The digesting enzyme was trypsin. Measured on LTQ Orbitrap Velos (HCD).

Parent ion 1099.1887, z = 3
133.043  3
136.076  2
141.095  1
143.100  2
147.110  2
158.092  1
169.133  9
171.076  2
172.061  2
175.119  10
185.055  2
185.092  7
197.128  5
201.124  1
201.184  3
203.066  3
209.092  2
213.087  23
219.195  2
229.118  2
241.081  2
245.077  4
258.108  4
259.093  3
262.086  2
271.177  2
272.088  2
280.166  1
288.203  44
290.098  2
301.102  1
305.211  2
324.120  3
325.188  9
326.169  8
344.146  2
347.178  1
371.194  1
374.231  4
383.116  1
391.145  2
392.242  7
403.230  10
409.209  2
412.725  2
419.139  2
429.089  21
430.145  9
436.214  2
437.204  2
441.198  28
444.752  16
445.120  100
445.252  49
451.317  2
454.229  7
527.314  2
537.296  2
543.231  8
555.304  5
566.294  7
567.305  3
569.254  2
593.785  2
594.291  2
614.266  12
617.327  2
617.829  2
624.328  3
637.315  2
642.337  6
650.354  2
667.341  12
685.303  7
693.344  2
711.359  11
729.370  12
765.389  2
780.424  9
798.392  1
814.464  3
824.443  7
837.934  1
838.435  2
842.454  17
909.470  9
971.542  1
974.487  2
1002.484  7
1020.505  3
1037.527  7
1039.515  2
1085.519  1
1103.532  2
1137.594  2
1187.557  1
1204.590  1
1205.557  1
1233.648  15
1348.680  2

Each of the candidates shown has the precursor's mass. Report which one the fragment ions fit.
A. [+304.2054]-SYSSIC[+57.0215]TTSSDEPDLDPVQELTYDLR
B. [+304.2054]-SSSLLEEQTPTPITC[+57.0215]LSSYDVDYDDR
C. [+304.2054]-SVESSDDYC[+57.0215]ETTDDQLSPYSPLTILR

[+304.2054]-SYSSIC[+57.0215]TTSSDEPDLDPVQELTYDLR, choice A. Matched ions (b and y): 19 for A, 3 for B and 5 for C.

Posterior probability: 99%
Ions assigned: 175.119: y1; 288.203: y2; 403.230: y3; 566.294: y4; 667.341: y5; 780.424: y6; 909.470: y7; 1037.527: y8; 1233.648: y10; 617.327: y10++; 1348.680: y11; 392.242: b1; 555.304: b2; 642.337: b3; 729.370: b4; 842.454: b5; 1002.484: b6; 1103.532: b7; 1204.590: b8; 158.092: y1-NH3; 271.177: y2-NH3; 1020.505: y8-NH3; 537.296: b2-H2O; 624.328: b3-H2O; 711.359: b4-H2O; 824.443: b5-H2O; 1085.519: b7-H2O; 527.314: a2; 814.464: a5; 974.487: a6; 272.088: internal SSD-H2O; 290.098: internal SSD; 325.188: internal PVQ; 326.169: internal PDL; 344.146: internal DLD; 371.194: internal QEL; 391.145: internal TSSD; 419.139: internal SSDE; 441.198: internal PDLD; 454.229: internal PVQE; 567.305: internal PVQEL; 637.315: internal PDLDPV; 133.043: immonium C(cam); 136.076: immonium Y; 305.211: cleaved tag; 617.829: y10++ isotope